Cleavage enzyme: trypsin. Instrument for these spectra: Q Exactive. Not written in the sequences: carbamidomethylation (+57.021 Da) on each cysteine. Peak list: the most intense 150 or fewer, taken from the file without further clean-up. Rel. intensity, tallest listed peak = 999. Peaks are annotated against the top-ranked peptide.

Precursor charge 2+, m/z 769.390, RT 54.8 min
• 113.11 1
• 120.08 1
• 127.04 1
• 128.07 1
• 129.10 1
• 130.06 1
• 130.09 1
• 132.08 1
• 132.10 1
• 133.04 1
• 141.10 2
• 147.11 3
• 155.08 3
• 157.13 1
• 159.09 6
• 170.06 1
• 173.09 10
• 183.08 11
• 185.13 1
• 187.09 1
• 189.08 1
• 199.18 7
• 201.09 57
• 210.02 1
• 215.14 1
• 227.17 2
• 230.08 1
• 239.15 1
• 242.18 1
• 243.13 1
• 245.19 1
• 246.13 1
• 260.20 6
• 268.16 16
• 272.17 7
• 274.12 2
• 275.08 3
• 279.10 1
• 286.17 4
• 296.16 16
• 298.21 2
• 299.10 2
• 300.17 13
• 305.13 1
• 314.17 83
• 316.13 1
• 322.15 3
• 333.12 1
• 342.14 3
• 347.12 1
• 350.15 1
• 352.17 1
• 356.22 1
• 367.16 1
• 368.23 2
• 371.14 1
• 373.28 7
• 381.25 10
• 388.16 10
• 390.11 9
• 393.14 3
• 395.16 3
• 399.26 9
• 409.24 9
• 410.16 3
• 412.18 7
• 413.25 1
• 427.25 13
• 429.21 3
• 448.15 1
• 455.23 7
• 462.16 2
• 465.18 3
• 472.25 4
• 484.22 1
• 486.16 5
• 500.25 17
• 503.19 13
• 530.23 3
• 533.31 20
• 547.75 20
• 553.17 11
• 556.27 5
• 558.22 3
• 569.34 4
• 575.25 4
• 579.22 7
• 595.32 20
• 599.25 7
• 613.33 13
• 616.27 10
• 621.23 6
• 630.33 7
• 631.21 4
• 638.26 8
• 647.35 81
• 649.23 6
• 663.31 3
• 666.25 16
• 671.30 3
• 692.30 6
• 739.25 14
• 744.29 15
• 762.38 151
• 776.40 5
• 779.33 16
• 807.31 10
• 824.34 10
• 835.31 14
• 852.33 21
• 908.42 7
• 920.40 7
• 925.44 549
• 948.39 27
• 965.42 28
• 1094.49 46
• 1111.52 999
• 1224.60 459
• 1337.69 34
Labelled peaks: 147.11 is y1 +K, 260.20 is y2 +L, 373.28 is y3 +L, 533.31 is y4 +C, 647.35 is y5 +N, 762.38 is y6 +D, 925.44 is y7 +Y, 1111.52 is y8 +W, 556.27 is y8++, 1224.60 is y9 +I, 1337.69 is y10 +I, 201.09 is b2 +EA, 314.17 is b3 +I, 427.25 is b4 +I, 613.33 is b5 +W, 776.40 is b6 +Y, 129.10 is y1-H2O, 130.09 is y1-NH3, 242.18 is y2-H2O, 630.33 is y5-NH3, 908.42 is y7-NH3, 1094.49 is y8-NH3, 547.75 is y8-NH3++, 183.08 is b2-H2O, 296.16 is b3-H2O, 409.24 is b4-H2O, 595.32 is b5-H2O, 173.09 is a2, 286.17 is a3, 399.26 is a4, 157.13 is AI-CO internal, 185.13 is AI internal, 199.18 is II-CO internal, 227.17 is II internal, 230.08 is DN internal, 246.13 is CL-CO internal, 272.17 is IW-CO internal, 274.12 is CL internal, 275.08 is NC internal, 279.10 is YD internal, 298.21 is AII internal, 300.17 is IW internal, 322.15 is WY-CO internal, 350.15 is WY internal, 388.16 is NCL internal, 390.11 is DNC internal, 393.14 is YDN internal, 413.25 is IIW internal, 465.18 is WYD internal, 503.19 is DNCL internal, 553.17 is YDNC internal, 579.22 is WYDN internal, 133.04 is imm C(cam), 159.09 is imm W
Peptide candidates:
1) EAIIWYDNCLLK	0.99
Modifications: only the fixed ones
Molecular formula: C71H108N16O20S
Theoretical neutral mass: 1536.7647 Da
Share of listed intensity explained: 89%
Order not shown by the fragments: E1-A2